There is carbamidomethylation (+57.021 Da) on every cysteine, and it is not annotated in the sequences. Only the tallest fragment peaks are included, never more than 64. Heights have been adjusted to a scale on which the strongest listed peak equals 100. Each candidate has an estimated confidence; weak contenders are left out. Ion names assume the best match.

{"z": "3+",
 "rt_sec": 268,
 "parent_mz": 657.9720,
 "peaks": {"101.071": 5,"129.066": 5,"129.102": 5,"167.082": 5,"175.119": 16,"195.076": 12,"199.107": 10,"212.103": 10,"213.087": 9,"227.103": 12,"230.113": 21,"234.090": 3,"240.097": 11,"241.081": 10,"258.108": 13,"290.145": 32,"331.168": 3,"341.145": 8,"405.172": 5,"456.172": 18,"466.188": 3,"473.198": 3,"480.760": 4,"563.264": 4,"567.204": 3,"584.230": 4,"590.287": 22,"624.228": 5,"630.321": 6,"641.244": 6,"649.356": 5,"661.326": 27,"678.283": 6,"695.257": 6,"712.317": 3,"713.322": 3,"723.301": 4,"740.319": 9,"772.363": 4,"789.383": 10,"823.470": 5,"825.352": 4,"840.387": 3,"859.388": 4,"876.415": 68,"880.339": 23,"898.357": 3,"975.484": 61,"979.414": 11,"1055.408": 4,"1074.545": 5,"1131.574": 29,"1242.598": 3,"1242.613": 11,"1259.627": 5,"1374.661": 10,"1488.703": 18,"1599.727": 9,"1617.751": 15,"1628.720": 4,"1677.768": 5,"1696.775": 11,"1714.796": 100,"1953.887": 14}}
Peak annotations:
175.119: y(1)
290.145: y(2)
405.172: y(3)
590.287: y(5)
661.326: y(6)
331.168: y(6)++
789.383: y(7)
876.415: y(8)
975.484: y(9)
1074.545: y(10)
1131.574: y(11)
1259.627: y(12)
630.321: y(12)++
1374.661: y(13)
1488.703: y(14)
1617.751: y(15)
1714.796: y(16)
258.108: b(2)
898.357: b(8)
772.363: y(7)-NH3
859.388: y(8)-NH3
1242.613: y(12)-NH3
1599.727: y(15)-H2O
1696.775: y(16)-H2O
240.097: b(2)-H2O
241.081: b(2)-NH3
466.188: b(4)-H2O
695.257: b(6)-H2O
880.339: b(8)-H2O
979.414: b(9)-H2O
101.071: a(1)
230.113: a(2)
129.066: internal-AG
199.107: internal-EP-CO
227.103: internal-EP
341.145: internal-PEN
456.172: internal-PEND
584.230: internal-PENDQ
Sequences that fit:
* QEPENDQGVVSQAGKDDR	high, 99%
Modifications: none
Formula: C78H126N26O34
Calculated monoisotopic mass: 1970.8930 Da
Mass error: +0.6 ppm
Matched intensity: 82%
Backbone bonds with an ion: 15 of 17
Neutral mass: 1970.894 Da
Order not fixed by the main ion series: Q1-E2, G14-K15

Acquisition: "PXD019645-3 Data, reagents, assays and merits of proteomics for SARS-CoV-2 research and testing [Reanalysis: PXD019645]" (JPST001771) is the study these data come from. Experimental condition: material: cells. The proteins had been digested by trypsin. The measurements were made on Orbitrap Fusion Lumos.